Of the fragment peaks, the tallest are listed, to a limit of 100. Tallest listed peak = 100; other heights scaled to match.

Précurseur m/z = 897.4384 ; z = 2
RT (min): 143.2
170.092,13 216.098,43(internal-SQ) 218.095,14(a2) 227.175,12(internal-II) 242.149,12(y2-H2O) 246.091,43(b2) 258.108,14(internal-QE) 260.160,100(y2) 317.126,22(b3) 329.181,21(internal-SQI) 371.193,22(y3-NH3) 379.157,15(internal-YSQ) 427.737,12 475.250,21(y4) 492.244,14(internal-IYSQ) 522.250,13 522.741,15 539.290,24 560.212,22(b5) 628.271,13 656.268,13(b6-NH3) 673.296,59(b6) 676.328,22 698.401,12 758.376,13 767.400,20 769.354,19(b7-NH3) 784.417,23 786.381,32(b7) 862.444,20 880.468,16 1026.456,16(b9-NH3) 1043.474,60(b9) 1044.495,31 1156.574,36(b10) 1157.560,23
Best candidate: NMADQIIQEIYSQIQ
Probability correct: 99%
Precursor mass error: -2.4 ppm
Intensity explained: 69%
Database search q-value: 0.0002
Source protein: Transketolase (Tkt, G3GUU5)
Residues: 265-279
Protein's organism: Cricetulus griseus
Peptide ends: one end was not made by the enzyme
Order taken from the database: N1-M2, D4-Q5, Q8-E9, S12-Q13, I14-Q15

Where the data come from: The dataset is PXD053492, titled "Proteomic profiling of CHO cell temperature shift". The sample analysed here came from Cricetulus griseus. Recorded for this sample: strain: CHO-K1 (monoclonal antibody producing); material: cells; medium: SFM-II; treatment: temperature shift to 31 °C. Digestion enzyme: trypsin. Acquisition: HCD on Orbitrap Eclipse.